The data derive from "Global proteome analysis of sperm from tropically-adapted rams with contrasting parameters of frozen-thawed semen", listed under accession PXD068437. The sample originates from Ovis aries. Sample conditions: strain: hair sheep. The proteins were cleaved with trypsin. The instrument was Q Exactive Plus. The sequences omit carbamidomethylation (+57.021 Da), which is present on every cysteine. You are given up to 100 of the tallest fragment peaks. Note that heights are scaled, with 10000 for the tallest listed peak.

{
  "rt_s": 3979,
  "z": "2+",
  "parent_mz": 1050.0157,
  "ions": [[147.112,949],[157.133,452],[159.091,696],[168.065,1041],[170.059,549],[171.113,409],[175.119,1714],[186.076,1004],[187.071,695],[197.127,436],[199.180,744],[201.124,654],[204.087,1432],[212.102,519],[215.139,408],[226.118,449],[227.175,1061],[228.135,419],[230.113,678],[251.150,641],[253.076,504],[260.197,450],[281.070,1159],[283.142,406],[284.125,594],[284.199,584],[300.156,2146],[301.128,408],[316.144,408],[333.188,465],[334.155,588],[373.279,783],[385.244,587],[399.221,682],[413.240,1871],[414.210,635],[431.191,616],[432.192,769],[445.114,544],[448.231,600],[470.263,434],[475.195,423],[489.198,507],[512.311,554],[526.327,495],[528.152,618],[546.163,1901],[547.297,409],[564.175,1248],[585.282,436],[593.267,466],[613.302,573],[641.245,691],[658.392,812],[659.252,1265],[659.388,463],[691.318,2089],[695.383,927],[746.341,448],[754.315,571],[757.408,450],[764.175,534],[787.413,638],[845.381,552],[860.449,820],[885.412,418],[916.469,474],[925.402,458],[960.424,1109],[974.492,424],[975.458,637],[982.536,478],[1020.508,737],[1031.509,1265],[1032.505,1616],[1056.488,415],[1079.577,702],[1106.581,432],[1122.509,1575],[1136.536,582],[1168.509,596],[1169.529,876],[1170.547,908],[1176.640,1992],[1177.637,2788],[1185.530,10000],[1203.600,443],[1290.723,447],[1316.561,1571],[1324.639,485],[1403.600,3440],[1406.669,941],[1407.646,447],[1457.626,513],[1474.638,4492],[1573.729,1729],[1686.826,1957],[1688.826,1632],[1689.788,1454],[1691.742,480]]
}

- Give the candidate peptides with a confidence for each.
  ILGELVASMPQGPDNELCR
Probability correct: 0.99

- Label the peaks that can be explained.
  {"175.119": "y1", "199.180": "a2", "227.175": "b2", "283.142": "internal-PQG", "284.199": "b3", "300.156": "internal-LGE", "385.244": "a4", "399.221": "internal-GELV", "413.240": "b4", "448.231": "y3", "526.327": "b5", "593.267": "y10^2+", "691.318": "y5", "960.424": "y8", "1168.509": "y10-NH3", "1185.530": "y10", "1316.561": "y11", "1403.600": "y12", "1457.626": "y13-NH3", "1474.638": "y13", "1573.729": "y14"}

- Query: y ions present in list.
  y1, y3, y5, y8, y10, y11, y12, y13 and y14.

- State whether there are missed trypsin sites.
  No, none.

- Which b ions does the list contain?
  b2, b3, b4 and b5.

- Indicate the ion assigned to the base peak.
  The peak at m/z 1185.530 is y10: the last 10 residues (PQGPDNELCR), charge 1+.